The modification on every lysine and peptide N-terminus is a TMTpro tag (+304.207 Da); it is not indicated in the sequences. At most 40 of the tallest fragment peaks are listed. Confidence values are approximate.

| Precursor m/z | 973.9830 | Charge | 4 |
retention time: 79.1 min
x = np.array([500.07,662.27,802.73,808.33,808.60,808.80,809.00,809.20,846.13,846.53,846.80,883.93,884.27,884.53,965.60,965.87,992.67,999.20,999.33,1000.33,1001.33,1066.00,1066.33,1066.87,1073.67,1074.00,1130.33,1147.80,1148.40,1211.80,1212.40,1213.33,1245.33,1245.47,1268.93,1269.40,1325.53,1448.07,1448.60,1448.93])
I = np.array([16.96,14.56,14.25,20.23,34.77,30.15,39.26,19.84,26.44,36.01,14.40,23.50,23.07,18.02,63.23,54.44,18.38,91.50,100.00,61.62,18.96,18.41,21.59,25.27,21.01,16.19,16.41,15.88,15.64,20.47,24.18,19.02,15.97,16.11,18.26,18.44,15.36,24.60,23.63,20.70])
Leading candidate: ADNNFNKEQQN[Deamidated]AFYEILNMPNLNEEQR [15%]; alternatively ADNNFN[Deamidated]KEQQNAFYEILNMPNLNEEQR [15%]; alternatively ADN[Deamidated]NFNKEQQNAFYEILNMPNLNEEQR [15%]; alternatively ADNN[Deamidated]FNKEQQNAFYEILNMPNLNEEQR [15%]
Too few site-determining ions to place the modification firmly.
Peaks accounted for (best match): 992.67 b12^2+ | 999.33 y8 | 1000.33 y8 isotope | 1066.33 b13^2+ | 1130.33 y9 | 1147.80 b14^2+ | 1212.40 b15^2+ | 1268.93 b16^2+ | 1325.53 b17^2+ | 1448.07 b19^2+

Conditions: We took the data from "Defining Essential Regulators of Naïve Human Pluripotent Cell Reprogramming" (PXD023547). In terms of species, the sample is from Homo sapiens. Recorded for this sample: material: pluripotent stem cell chromatin; extract: anti-PCGF3+5 chromatin immunoprecipitation (RIME). Proteins were digested with trypsin. The peptide ions were fragmented by CID; the mass spectrometer was Orbitrap Fusion Lumos. Fragments were measured at unit resolution, so match them within 0.5 m/z.